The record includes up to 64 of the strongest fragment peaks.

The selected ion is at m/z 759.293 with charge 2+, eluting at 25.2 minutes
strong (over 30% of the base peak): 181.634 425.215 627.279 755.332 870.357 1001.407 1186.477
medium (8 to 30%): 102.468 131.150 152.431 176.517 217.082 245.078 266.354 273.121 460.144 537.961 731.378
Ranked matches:
1) DESGQMDQSDYSR (prob. 99%)
Modifications: none
Elemental formula: C58H88N18O28S
Bond coverage: 7 of 12
Measured neutral mass: 1516.571 Da
Residues whose order the peaks leave open: D1-E2, G4-Q5, S9-D10, Y11-R13
Marked peaks:
217.082 a2+
245.078 b2+
273.121 SGQ internal
425.215 y3+
627.279 y5+
755.332 y6+
870.357 y7+
1001.407 y8+
1186.477 y10+

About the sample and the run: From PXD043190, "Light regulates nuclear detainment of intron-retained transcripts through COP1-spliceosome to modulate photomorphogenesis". The specimen is from Arabidopsis thaliana. Recorded for this sample: genotype: DCS1 overexpression (YFP tag); treatment: immunoprecipitation bait DCS1 (YFP tag). For digestion, trypsin was used. These are HCD spectra acquired on Orbitrap Fusion.